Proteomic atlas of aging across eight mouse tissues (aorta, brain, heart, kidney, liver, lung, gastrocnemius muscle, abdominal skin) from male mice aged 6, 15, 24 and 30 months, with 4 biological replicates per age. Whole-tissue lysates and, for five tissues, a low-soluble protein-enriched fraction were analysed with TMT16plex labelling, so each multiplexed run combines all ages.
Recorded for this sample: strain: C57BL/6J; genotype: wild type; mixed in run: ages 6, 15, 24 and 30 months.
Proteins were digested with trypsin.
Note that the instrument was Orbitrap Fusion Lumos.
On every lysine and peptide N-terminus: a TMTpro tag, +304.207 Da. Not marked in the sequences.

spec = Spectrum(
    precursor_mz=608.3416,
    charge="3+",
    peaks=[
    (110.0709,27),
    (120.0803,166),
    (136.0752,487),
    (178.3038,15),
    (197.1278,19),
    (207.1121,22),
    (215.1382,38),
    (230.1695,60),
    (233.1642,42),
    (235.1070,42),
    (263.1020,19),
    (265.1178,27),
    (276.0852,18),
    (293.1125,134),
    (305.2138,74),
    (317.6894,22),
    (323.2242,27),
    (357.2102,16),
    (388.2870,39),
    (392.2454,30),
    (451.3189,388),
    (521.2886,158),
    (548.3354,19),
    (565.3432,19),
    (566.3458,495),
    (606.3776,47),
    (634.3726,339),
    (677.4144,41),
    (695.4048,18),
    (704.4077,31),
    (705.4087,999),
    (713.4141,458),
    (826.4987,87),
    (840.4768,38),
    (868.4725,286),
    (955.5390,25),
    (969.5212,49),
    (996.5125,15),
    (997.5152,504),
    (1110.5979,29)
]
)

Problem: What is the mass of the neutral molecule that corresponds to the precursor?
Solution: Neutral mass: 1822.003 Da; formula: (m/z − 1.00728) × 3.

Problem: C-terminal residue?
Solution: It is lysine (K).

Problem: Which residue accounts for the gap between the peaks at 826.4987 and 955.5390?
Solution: That is a gap of 129.0403, so it matches glutamate (E) (residue mass 129.0426).

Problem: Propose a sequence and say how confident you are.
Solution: SELAYEIFDK
Assignment confidence: very high

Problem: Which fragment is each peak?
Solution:
| m/z | ion |
|---|---|
| 451.3189 | y1 +K |
| 566.3458 | y2 +D |
| 713.4141 | y3 +F |
| 357.2102 | y3^2 |
| 826.4987 | y4 +I |
| 955.5390 | y5 +E |
| 392.2454 | b1 +S |
| 521.2886 | b2 +E |
| 634.3726 | b3 +L |
| 705.4087 | b4 +A |
| 868.4725 | b5 +Y |
| 997.5152 | b6 +E |
| 1110.5979 | b7 +I |
| 548.3354 | y2-18 |
| 695.4048 | y3-18 |
| 606.3776 | a3 |
| 677.4144 | a4 |
| 840.4768 | a5 |
| 969.5212 | a6 |
| 207.1121 | AY-28 internal |
| 235.1070 | AY internal |
| 263.1020 | FD internal |
| 265.1178 | YE-28 internal |
| 293.1125 | YE internal |
| 120.0803 | imm(F) |
| 136.0752 | imm(Y) |
| 305.2138 | whole tag |

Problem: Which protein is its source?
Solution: Myomesin 2 (Myom2, Q14BI5), residues 1020 to 1029.

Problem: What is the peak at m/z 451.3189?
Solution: The peak at m/z 451.3189 comes from y1, that is, the last residue (K), charge 1+.

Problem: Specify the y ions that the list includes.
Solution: y1, y2, y3, y4 and y5.

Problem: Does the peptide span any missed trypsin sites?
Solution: There are none.